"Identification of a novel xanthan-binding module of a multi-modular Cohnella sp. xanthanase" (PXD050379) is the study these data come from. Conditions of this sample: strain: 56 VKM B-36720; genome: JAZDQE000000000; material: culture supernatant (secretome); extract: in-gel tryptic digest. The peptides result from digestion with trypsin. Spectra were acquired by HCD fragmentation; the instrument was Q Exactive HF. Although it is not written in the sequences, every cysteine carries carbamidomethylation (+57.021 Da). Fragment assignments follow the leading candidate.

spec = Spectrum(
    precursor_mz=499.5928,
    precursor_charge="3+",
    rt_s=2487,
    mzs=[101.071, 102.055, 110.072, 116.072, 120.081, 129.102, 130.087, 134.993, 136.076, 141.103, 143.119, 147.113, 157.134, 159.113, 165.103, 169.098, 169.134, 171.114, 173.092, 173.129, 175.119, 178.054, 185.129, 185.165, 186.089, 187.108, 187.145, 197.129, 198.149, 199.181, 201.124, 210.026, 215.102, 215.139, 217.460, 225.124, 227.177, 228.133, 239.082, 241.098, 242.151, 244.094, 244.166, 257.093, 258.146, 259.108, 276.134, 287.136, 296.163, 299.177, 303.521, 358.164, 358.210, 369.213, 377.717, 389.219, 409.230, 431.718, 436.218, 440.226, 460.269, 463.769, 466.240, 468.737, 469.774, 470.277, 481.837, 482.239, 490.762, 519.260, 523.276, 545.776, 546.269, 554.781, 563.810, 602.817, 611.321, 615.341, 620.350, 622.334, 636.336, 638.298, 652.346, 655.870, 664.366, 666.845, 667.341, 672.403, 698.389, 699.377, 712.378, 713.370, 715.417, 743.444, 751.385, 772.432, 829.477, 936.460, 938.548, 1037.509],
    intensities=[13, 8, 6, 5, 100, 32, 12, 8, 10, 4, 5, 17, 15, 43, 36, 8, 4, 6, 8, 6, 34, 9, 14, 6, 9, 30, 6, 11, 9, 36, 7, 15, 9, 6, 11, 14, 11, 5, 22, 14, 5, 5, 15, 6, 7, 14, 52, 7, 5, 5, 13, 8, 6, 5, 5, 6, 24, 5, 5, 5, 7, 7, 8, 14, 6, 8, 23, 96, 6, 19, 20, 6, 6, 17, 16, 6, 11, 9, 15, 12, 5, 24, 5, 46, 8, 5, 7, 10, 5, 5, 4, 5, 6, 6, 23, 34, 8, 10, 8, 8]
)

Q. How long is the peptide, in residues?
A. Residues: 13.

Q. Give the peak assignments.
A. 175.12: y1 +R, 409.23: y3 +PH, 523.28: y4 +N, 638.30: y5 +D, 751.39: y6 +L, 440.23: y7(2+) +Q, 936.46: y8 +G, 468.74: y8(2+), 1037.51: y9 +T, 519.26: y9(2+), 554.78: y10(2+) +A, 611.32: y11(2+) +L, 276.13: b2 +FQ, 389.22: b3 +L, 431.72: y7-NH3(2+), 545.78: y10-H2O(2+), 546.27: y10-NH3(2+), 666.85: y12-NH3(2+), 259.11: b2-NH3, 287.14: internal TGQ, 101.07: Imm-Q, 110.07: Imm-H, 120.08: Imm-F, 667.34: y12-NH3(2+) iso1

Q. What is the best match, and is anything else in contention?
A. {"FQLATGQLDNPHR": 0.99}

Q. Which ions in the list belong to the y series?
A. y1, y3, y4, y5, y6, y7, y8, y9, y10 and y11.

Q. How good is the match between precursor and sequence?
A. Expected m/z 499.5917; deviation +2.3 ppm.